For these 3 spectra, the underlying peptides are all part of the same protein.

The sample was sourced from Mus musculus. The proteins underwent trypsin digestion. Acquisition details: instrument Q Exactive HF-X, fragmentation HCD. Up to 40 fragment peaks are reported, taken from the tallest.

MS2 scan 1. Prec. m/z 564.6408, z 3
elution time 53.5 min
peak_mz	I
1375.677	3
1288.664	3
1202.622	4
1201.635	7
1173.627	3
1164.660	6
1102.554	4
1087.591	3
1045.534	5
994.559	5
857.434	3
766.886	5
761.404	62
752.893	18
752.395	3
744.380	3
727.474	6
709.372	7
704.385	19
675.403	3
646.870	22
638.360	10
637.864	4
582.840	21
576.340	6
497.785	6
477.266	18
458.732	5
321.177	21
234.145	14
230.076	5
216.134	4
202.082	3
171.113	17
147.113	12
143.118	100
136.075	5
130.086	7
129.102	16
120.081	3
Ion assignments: y1 at 147.113 | y2 at 234.145 | y3 at 321.177 | y5 at 477.266 | y6 at 576.340 | y7 at 675.403 | y9 at 994.559 | y9 2+ at 497.785 | y11 2+ at 582.840 | y12 2+ at 646.870 | y13 2+ at 704.385 | y14 2+ at 761.404 | b2 at 171.113 | y1-H2O at 129.102 | y1-NH3 at 130.086 | y2-H2O at 216.134 | y12-H2O 2+ at 637.864 | y12-NH3 2+ at 638.360 | y14-H2O 2+ at 752.395 | y14-NH3 2+ at 752.893 | a2 at 143.118 | internal ND-CO at 202.082 | internal ND at 230.076 | imm(Y) at 136.075
Proposed peptides:
1) GINDQGLYRVVGVSSK, probability 99%

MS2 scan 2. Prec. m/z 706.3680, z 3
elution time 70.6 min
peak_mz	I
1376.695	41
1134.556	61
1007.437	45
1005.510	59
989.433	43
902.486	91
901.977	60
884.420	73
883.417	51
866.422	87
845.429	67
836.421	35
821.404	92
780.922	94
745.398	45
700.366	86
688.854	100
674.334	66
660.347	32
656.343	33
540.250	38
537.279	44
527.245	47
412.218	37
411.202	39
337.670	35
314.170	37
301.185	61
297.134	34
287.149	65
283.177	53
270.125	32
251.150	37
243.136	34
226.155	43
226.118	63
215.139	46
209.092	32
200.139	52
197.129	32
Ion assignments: y4 at 537.279 | y5 at 674.334 | y5 2+ at 337.670 | y6 at 821.404 | y6 2+ at 411.202 | y8 at 1005.510 | y9 at 1134.556 | y11 2+ at 660.347 | y12 at 1376.695 | y12 2+ at 688.854 | y13 2+ at 745.398 | y14 2+ at 780.922 | y15 2+ at 845.429 | y16 2+ at 901.977 | y15-H2O 2+ at 836.421 | b2-H2O at 297.134 | b4-NH3 at 540.250 | a2 at 287.149 | precursor-H2O 3+ at 700.366 | internal LEA at 314.170 | y16 2+ 13C at 902.486
Proposed peptides:
1) QWLEALGGKEALFHTFNR, probability 99%

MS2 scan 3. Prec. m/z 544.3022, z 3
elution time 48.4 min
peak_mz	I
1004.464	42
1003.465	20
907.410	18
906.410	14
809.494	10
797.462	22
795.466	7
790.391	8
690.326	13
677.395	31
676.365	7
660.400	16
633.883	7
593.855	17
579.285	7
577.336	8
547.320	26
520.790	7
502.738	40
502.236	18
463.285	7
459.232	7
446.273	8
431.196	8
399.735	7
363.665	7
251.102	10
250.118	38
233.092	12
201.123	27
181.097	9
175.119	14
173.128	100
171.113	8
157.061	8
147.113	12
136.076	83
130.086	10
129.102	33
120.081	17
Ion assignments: y1 at 175.119 | y4 at 446.273 | y5 at 547.320 | y6 at 660.400 | y7 at 797.462 | y8 2+ at 463.285 | y9 2+ at 520.790 | y10 2+ at 577.336 | y11 2+ at 633.883 | y12 2+ at 677.395 | a2 at 250.118 | imm(Y) at 136.076
Proposed peptides:
1) NYSLIDKHLTLSAR, probability 99%

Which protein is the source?
Rho GTPase-activating protein 10 (Arhgap10, Q6Y5D8).

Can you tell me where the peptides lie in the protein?
NYSLIDKHLTLSAR (141-154), QWLEALGGKEALFHTFNR (362-379), GINDQGLYRVVGVSSK (410-425).

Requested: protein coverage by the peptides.
Residues covered: 48; residues in the protein: 786; coverage: 6%.